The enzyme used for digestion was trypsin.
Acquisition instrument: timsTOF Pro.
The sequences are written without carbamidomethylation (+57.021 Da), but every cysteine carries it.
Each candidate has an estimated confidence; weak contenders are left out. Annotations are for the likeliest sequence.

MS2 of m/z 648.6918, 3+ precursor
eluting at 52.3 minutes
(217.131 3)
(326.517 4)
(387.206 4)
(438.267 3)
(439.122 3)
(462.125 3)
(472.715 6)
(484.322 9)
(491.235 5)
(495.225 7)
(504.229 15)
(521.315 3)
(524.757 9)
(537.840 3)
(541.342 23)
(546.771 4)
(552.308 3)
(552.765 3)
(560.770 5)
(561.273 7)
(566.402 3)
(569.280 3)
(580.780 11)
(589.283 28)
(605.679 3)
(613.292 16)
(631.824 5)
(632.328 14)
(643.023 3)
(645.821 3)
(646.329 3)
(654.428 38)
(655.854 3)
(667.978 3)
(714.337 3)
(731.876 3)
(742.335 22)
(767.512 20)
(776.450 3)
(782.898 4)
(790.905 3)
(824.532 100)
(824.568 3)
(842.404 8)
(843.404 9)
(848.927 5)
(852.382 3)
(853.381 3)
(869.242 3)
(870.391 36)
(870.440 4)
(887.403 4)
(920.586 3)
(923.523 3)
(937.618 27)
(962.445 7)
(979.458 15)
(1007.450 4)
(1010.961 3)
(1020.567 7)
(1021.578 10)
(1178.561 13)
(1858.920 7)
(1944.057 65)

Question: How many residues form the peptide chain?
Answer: 17 amino acid residues.

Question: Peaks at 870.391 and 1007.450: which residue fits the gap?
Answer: A residue mass of 137.059, that of histidine (H), matches the observed gap of 137.059.

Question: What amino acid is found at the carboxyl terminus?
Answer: The residue is arginine (R).

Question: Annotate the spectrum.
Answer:
484.322: y4
495.225: b8-H2O^2
504.229: b8^2
537.840: y10^2
541.342: y5
560.770: b9^2
561.273: b9^2 iso1
589.283: b10^2
605.679: y16^3
613.292: b5
645.821: b11^2
654.428: y6
714.337: a6
742.335: b6
767.512: y7
824.532: y8
852.382: b7-H2O
870.391: b7
920.586: y9-NH3
937.618: y9
979.458: a8
1007.450: b8
1944.057: precursor

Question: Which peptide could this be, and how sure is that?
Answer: ERTPEEQHLGILGPVIR
Conf.: high, 99%